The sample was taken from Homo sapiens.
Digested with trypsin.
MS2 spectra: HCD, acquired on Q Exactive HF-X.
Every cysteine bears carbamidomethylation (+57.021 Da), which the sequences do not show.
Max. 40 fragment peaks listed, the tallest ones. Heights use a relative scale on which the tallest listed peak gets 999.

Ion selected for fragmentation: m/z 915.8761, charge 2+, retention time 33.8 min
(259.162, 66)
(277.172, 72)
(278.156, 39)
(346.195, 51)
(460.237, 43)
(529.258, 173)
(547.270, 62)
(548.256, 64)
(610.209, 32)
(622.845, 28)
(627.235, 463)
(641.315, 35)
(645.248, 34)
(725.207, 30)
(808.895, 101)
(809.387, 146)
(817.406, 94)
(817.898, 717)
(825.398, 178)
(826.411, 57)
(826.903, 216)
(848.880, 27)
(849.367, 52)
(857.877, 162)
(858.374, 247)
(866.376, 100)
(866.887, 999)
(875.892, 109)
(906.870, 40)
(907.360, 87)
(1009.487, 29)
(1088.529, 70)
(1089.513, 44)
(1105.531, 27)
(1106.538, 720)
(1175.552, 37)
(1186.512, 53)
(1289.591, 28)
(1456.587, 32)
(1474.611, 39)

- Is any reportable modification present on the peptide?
  Yes, the peptide is modified: a heavy SILAC label on R1, phosphorylation on S3, phosphorylation on S5 and a heavy SILAC label on R15.

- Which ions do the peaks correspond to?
  p-H3PO4++ (866.887) | y10 (1106.538) | b5-H3PO4 (627.235) | y7 (825.398) | p-NH3++ (907.360) | b2 (277.172) | y10-H2O (1088.529) | b2-H2O (259.162) | b3-H3PO4 (346.195) | y10-NH3 (1089.513) | b4-H3PO4 (460.237) | p-H2O++ (906.870) | y11-H3PO4 (1175.552) | y5 (641.315) | b5 (725.207) | y9 (1009.487) | y12-H3PO4 (1289.591)

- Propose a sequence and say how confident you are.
  R(+6)NS(ph)NS(ph)PPSPSSMNQR(+6)
Confidence in the match: 0.95

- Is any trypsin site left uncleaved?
  Zero missed sites.

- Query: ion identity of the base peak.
  m/z 866.887 represents p-H3PO4++, namely the whole peptide after loss of phosphoric acid.

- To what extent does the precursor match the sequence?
  +3.1 ppm, based on a calculated m/z of 915.8733.